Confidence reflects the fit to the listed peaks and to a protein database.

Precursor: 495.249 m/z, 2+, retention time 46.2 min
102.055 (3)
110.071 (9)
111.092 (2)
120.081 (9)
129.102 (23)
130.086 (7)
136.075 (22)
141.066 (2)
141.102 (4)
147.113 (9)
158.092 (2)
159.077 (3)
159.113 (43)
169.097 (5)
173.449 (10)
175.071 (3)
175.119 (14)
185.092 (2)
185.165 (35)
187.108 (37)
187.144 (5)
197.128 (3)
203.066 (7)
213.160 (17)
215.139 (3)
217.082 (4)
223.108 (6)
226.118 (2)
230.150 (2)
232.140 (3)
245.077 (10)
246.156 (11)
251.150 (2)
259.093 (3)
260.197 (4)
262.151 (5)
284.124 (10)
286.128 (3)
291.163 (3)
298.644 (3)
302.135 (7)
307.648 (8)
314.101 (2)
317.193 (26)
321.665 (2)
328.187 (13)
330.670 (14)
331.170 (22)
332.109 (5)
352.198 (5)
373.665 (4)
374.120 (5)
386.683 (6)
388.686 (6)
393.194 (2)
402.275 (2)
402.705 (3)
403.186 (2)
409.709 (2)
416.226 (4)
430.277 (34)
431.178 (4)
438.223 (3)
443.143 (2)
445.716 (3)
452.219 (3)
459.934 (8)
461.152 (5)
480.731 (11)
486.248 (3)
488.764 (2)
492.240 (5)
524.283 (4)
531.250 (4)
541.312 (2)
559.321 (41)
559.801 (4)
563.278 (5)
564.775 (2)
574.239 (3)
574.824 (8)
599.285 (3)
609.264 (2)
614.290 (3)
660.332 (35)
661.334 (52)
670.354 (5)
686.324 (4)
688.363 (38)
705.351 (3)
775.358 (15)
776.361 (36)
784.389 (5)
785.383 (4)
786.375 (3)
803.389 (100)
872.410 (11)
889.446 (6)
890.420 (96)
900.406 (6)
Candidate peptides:
- VSDEELAAR	0.99
Modified residues: none; Formula: C40H68N12O17; Calculated monoisotopic mass: 988.4825 Da; Backbone bonds with an ion: 8 of 8; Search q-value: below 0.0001; Organism: [Clostridium] asparagiforme; Residues whose order the peaks leave open: none
Identified fragments: 175.119 (y1), 246.156 (y2), 317.193 (y3), 430.277 (y4), 559.321 (y5), 688.363 (y6), 803.389 (y7), 890.420 (y8), 445.716 (y8++), 187.108 (b2), 302.135 (b3), 431.178 (b4), 158.092 (y1-NH3), 541.312 (y5-H2O), 670.354 (y6-H2O), 785.383 (y7-H2O), 393.194 (y7-H2O++), 872.410 (y8-H2O), 169.097 (b2-H2O), 284.124 (b3-H2O), 159.113 (a2), 403.186 (a4), 486.248 (precursor-H2O++), 175.071 (int(SD-CO)), 203.066 (int(SD)), 217.082 (int(DE-CO)), 245.077 (int(DE)), 259.093 (int(EE)), 314.101 (int(SDE-H2O)), 332.109 (int(SDE)), 374.120 (int(DEE)), 461.152 (int(SDEE)), 102.055 (imm(E))

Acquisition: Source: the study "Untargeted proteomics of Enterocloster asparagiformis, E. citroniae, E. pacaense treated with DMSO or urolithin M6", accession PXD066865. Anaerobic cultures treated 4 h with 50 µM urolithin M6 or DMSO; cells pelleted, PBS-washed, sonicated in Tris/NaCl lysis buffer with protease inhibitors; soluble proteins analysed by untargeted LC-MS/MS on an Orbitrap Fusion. Experimental condition: material: cell lysate; treatment: vehicle (DMSO); time: 4 h. Digested with trypsin. Mass spectrometer: Orbitrap Fusion.